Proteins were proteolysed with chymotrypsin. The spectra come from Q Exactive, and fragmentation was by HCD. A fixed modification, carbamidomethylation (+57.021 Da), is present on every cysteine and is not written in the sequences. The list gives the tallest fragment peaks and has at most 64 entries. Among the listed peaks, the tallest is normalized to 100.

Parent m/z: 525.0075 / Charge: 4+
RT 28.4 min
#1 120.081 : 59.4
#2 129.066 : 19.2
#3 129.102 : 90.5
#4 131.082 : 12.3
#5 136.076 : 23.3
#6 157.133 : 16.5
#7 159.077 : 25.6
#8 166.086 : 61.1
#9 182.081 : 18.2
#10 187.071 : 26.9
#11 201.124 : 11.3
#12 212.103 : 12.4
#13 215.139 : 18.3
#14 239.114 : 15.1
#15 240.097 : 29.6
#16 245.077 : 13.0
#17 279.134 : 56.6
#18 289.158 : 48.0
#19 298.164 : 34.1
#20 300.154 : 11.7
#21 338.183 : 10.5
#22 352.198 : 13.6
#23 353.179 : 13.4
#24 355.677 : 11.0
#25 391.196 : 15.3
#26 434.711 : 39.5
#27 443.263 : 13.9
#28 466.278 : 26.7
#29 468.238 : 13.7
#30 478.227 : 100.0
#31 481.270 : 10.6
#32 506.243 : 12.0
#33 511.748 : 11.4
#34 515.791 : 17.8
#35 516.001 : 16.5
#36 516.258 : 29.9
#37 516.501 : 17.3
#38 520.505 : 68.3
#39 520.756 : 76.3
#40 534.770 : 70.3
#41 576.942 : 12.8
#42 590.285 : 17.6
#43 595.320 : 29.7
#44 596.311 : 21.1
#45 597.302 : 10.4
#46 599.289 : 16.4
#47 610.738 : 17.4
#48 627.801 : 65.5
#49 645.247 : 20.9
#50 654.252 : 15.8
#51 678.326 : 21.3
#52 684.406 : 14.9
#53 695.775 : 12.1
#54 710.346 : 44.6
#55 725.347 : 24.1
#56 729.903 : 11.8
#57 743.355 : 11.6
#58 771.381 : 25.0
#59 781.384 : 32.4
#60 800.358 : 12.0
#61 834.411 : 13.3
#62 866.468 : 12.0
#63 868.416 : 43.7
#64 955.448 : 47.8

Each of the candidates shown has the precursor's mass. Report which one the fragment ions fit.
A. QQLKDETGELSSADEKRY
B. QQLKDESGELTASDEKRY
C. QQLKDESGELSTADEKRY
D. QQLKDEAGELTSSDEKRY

A
Matched b and y ions: 18 for A, 11 for B, 11 for C and 9 for D.

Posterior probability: 0.99
Matched peaks: internal TG-CO (131.082); Y immonium (136.076); internal TG (159.077); y1 (182.081); internal GE (187.071); internal LS (201.124); b2-H2O (239.114); b2-NH3 (240.097); internal DE (245.077); y4-H2O(2+) (289.158); y4(2+) (298.164); internal GEL (300.154); y2 (338.183); b3-H2O (352.198); b3-NH3 (353.179); y5(2+) (355.677); y6(2+) (391.196); y7(2+) (434.711); y3 (466.278); y8(2+) (478.227); b9-H2O(2+) (506.243); p-H2O(4+) (520.505); p-NH3(4+) (520.756); y9(2+) (534.770); y10-H2O(2+) (590.285); y4 (595.320); y10(2+) (599.289); y11(2+) (627.801); y12(2+) (678.326); y5 (710.346); b6-NH3 (725.347); y6 (781.384); y14(2+) (800.358); y7 (868.416); y8 (955.448)